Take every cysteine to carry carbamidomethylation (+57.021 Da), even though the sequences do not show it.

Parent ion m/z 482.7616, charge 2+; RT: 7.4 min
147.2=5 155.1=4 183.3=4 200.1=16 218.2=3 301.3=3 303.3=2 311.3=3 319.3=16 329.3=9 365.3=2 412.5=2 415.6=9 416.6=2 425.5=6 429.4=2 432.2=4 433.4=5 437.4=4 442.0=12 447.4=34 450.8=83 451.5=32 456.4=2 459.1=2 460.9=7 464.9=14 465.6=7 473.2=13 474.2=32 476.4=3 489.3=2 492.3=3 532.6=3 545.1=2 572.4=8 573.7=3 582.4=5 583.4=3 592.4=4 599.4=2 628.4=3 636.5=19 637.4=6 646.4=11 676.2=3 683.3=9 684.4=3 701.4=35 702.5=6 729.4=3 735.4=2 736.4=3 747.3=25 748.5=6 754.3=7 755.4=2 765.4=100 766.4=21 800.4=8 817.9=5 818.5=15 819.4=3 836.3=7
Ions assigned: 147.2 is y(1) | 218.2 is y(2) | 319.3 is y(3) | 489.3 is y(5) | 636.5 is y(6) | 765.4 is y(7) | 447.4 is y(8)²⁺ | 200.1 is b(2) | 329.3 is b(3) | 476.4 is b(4) | 646.4 is b(6) | 747.3 is b(7) | 818.5 is b(8) | 183.3 is b(2)-NH3 | 311.3 is b(3)-H2O | 628.4 is b(6)-H2O | 729.4 is b(7)-H2O | 800.4 is b(8)-H2O | 474.2 is prec-H2O²⁺ | 637.4 is y(6)+i | 766.4 is y(7)+i | 819.4 is b(8)+i
Rank 1: AKEM[Oxidation]GITAK (0.99)
Precursor mass error: +2.8 ppm; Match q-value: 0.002; Measured neutral mass: 963.509 Da; Order not fixed by the main ion series: G5-I6

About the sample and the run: Species listed for the study: Acetobacterium wieringae and Anaerotignum neopropionicum DSM 3847. Cell pellets lysed in SDS buffer with sonication; 60 µg protein run shortly on SDS-PAGE, lane cut into four slices, reduced, alkylated, in-gel trypsin digested, C18 cleanup; nanoLC C18 reversed phase, LTQ-Orbitrap XL positive mode, data-dependent CID MS/MS, label-free quantitation. The sample: strain: Acetobacterium wieringae strain JM + Anaerotignum neopropionicum DSM 3847; material: cell pellet; treatment: carbon monoxide with 20 mM acetate; medium: basal medium with 1 mM formate, 0.1 g/L yeast extract, 20 mM acetate, CO/N2/CO2 (50:30:20) headspace; time: day 4; extract: SDS lysate, in-gel trypsin digest; fraction: gel slice 2. Peptides were produced with trypsin as the protease. The data were collected using CID fragmentation. Fragment masses are of low resolution, good to about 0.5 m/z.